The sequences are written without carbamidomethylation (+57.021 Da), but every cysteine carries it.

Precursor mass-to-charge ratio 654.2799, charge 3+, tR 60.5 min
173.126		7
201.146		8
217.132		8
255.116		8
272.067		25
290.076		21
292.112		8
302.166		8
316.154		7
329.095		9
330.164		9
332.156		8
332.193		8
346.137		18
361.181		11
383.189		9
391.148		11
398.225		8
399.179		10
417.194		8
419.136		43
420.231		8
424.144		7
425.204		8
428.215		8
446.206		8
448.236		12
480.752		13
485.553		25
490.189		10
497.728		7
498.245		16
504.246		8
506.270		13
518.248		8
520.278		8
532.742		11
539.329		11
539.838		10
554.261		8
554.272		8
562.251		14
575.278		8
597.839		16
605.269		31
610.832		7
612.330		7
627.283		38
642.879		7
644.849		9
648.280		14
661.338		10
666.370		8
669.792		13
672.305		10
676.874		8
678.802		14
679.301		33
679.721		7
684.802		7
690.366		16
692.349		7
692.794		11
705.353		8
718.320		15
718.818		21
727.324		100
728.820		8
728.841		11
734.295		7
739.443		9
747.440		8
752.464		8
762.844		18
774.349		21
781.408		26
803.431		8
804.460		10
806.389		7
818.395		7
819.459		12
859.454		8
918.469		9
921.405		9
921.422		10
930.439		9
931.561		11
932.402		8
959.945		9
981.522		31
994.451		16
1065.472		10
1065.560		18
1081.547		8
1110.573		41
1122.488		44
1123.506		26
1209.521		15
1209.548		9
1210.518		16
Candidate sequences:
1. ECFAPFSGGSFFEHEGR [very high, 99%]
PTMs: only the fixed ones; Calculated mass: 1959.8210 Da; Matched intensity: 37%; Bonds covered: 12 of 16; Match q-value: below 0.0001; Protein: Transforming growth factor beta-1-induced transcript 1 protein (TGFB1I1, O43294); Residues: 374-390; Species: Homo sapiens
What each peak is: y3 (361.18); y4 (498.25); y5 (627.28); y6 (774.35); y7 (921.42); y9 (1065.47); y10 (1122.49); y11 (1209.52); y11²⁺ (605.27); y12²⁺ (678.80); y13²⁺ (727.32); y14²⁺ (762.84); b2 (290.08); y12-H2O²⁺ (669.79); y13-H2O²⁺ (718.32); y13-NH3²⁺ (718.82); b2-H2O (272.07); b3-H2O (419.14); b6-H2O (734.30); prec-H2O³⁺ (648.28); y11 isotope (1210.52)

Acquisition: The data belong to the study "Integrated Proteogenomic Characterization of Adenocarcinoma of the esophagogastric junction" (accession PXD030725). Origin (species): Homo sapiens. Experimental condition: material: esophagogastric junction tissue. enzyme=trypsin. Note that the instrument was autoflex.